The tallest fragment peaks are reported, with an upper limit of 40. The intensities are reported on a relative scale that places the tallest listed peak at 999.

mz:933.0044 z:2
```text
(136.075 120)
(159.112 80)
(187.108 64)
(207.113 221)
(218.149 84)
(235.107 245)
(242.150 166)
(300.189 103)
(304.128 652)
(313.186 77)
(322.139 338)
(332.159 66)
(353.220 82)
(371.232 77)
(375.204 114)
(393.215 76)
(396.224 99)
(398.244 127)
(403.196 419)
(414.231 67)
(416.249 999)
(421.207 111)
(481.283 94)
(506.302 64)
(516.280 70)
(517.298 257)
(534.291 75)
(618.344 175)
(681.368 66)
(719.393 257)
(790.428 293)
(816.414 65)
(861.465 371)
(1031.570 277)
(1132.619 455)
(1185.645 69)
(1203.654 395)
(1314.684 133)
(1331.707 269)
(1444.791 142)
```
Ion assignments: imm. Y 136.075 | internal-SV-28 159.112 | internal-SV 187.108 | a2 207.113 | y2 218.149 | b2 235.107 | internal-LQ 242.150 | internal-SVL 300.189 | b3-18 304.128 | internal-LQA 313.186 | b3 322.139 | a4 393.215 | b4-18 403.196 | internal-LQAT 414.231 | y4 416.249 | b4 421.207 | y5 517.298 | b5 534.291 | y6 618.344 | y7 719.393 | y8 790.428 | y9 861.465 | y11 1031.570 | y12 1132.619 | y13-18 1185.645 | y13 1203.654 | y14-17 1314.684 | y14 1331.707 | y15 1444.791
Proposed sequence: AYSVLQATVAAATTTPTAK
Match confidence: confident, 99%
Molecular formula: C82H137N21O28
Monoisotopic mass: 1863.9942 Da
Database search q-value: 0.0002
Measured neutral mass: 1863.994 Da
Stretches of unproven order: A1-Y2, V9-A10, P16-T17, A18-K19

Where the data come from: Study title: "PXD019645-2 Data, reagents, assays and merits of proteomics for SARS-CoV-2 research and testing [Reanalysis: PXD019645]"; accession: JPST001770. Cell line proteomes, deep-scale with peptide fractionation; LC-MS/MS on an Orbitrap Fusion Lumos; reanalysed with MaxQuant. Proteins were subjected to digestion with trypsin. Spectra were acquired on Orbitrap Fusion Lumos.